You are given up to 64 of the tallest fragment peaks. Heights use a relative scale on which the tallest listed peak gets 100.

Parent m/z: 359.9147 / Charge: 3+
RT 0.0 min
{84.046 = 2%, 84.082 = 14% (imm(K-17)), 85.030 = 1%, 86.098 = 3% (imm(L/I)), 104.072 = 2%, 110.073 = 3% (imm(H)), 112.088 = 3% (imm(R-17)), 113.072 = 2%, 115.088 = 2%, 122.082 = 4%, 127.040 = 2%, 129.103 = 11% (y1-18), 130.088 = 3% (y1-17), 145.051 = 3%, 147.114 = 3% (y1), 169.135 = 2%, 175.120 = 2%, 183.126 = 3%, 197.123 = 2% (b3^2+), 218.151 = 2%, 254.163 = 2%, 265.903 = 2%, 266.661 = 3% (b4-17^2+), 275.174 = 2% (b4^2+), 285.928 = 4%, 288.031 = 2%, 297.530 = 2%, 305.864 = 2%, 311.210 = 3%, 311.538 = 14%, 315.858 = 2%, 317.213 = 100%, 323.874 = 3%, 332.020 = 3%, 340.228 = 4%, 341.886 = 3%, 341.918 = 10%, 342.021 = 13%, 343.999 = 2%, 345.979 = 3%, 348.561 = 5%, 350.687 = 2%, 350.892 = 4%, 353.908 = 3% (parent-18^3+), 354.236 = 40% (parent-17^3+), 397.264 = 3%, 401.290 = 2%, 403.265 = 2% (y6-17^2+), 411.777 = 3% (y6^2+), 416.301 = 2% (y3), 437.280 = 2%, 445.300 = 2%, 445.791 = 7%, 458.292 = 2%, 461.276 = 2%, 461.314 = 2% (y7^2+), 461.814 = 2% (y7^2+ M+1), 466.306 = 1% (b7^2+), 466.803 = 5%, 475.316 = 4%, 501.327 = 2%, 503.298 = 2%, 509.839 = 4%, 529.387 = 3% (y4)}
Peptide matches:
- RVHRLLRK [high, 90%]
Modified residues: none; Chemical formula: C47H88N20O9; Explained intensity: 30%; Bonds covered: 6 of 7; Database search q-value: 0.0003; Measured neutral mass: 1076.722 Da

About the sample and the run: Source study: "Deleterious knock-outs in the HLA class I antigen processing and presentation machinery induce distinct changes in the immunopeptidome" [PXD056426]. The sample comes from Homo sapiens. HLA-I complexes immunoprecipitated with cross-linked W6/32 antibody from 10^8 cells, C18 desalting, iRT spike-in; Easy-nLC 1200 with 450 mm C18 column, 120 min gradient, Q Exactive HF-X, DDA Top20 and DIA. Sample conditions: strain: HAP1; material: cultured cells; extract: HLA class I immunopeptides (W6/32 immunoprecipitation). No digest: the peptides were measured without adding a protease. Fragmented using HCD.